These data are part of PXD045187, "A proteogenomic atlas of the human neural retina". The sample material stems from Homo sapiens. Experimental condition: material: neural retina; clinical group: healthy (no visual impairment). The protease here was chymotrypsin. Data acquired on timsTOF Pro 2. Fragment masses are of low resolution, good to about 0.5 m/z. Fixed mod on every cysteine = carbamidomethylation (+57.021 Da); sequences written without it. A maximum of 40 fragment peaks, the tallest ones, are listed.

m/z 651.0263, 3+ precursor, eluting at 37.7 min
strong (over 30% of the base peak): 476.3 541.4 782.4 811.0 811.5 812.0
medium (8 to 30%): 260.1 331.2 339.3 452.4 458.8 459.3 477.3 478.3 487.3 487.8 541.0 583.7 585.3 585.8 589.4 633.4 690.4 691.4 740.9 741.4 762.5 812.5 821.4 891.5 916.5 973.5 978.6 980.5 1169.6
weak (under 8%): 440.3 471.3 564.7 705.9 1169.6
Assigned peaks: y4 at 476.3 | y5 +L at 589.4 | y6 +T at 690.4 | y8 +PE at 916.5 | y8²⁺ at 458.8 | y9 +G at 973.5 | y9²⁺ at 487.3 | y11 +PV at 1169.6 | y11²⁺ at 585.3 | y13²⁺ +KI at 705.9 | y13³⁺ at 471.3 | y14²⁺ +I at 762.5 | y15²⁺ +P at 811.0 | y15³⁺ at 541.0 | y16³⁺ +A at 564.7 | y17³⁺ +G at 583.7 | b3 +DSG at 260.1 | b4 +A at 331.2 | b8 at 782.4 | b9²⁺ +P at 440.3 | b10 +V at 978.6 | y4 iso1 at 477.3
Putative IDs:
1. DSGAPIKIPVGPETLGRIM - high
Formula: C86H147N23O26S | Theoretical neutral mass: 1950.0608 Da | Error: -1.9 ppm | Intensity explained: 53% | Bonds covered: 12 of 18 | Protein: ATP synthase F(1) complex subunit beta, mitochondrial (ATP5F1B, P06576) | Organism: Homo sapiens | Measured neutral mass: 1950.057 Da | Specificity: one end was not made by the enzyme